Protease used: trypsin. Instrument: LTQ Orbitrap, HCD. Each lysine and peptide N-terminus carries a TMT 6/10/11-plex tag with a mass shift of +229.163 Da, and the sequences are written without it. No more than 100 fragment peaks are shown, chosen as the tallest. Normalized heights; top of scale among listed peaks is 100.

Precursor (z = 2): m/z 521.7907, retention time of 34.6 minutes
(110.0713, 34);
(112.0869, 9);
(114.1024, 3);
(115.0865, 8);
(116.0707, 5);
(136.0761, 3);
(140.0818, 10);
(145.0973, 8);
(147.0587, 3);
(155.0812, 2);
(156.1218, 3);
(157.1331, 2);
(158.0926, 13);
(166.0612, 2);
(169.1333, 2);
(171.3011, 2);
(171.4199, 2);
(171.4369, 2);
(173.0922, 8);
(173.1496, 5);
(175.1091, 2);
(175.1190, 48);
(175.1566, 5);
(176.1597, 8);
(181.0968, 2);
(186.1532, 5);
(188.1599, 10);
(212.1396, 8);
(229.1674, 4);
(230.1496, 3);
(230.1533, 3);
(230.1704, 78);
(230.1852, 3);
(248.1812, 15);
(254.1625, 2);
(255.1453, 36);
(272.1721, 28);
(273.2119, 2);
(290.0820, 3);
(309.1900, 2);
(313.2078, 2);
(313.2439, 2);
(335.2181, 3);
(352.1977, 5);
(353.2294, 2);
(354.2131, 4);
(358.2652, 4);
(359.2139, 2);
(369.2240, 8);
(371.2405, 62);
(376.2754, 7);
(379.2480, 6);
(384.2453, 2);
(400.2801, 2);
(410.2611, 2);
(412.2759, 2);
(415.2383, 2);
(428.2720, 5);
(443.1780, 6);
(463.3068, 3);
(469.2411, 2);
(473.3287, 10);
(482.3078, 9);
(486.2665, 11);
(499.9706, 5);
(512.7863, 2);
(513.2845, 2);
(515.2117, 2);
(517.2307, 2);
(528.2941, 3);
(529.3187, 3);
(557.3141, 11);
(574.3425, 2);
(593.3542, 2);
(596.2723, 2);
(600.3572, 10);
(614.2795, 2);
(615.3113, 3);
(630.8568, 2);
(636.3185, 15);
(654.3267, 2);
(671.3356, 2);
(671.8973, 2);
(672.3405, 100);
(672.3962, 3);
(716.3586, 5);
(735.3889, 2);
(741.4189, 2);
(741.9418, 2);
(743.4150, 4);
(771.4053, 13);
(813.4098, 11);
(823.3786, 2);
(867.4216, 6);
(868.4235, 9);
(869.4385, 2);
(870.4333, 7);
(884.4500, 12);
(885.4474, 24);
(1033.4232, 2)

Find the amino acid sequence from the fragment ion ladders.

Precursor neutral mass is 1041.567 Da (m/z 521.7907, charge state 2+).

Reading from the C-terminal end, the y series starts at water plus a proton (19.018):
y1 175.1190: +156.1012 = R
y2 272.1721: +97.0531 = P
y3 371.2405: +99.0684 = V
y4 486.2665: +115.0260 = D
y5 615.3113: +129.0448 = E
y6 716.3586: +101.0473 = T
Going from the last y ion to the whole peptide (MH+): 326.22 = P with the terminal +229.16

From the N-terminus, the b series, with one proton (1.007) as its origin:
b2 428.2720: +427.2647 = a gap, perhaps P + T, after taking off the terminal +229.16
b3 557.3141: +129.0421 = E
b4 672.3405: +115.0264 = D
b5 771.4053: +99.0648 = V
End of the b ladder to MH+ - H2O: 253.16 = a gap, perhaps P + R

Matched to PTEDVPR, 1041.566 Da calc.

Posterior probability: 99%
Labelled peaks:
- 112.0869: Imm-R-17
- 158.0926: y1-17
- 175.1190: y1
- 230.1704: tag ion
- 254.1625: y2-18
- 255.1453: y2-17
- 272.1721: y2
- 353.2294: y3-18
- 354.2131: y3-17
- 371.2405: y3
- 400.2801: a2
- 410.2611: b2-18
- 428.2720: b2
- 469.2411: y4-17
- 486.2665: y4
- 512.7863: parent-18^2
- 513.2845: parent-18^2+i
- 529.3187: a3
- 557.3141: b3
- 615.3113: y5
- 654.3267: b4-18
- 672.3405: b4
- 716.3586: y6
- 743.4150: a5
- 771.4053: b5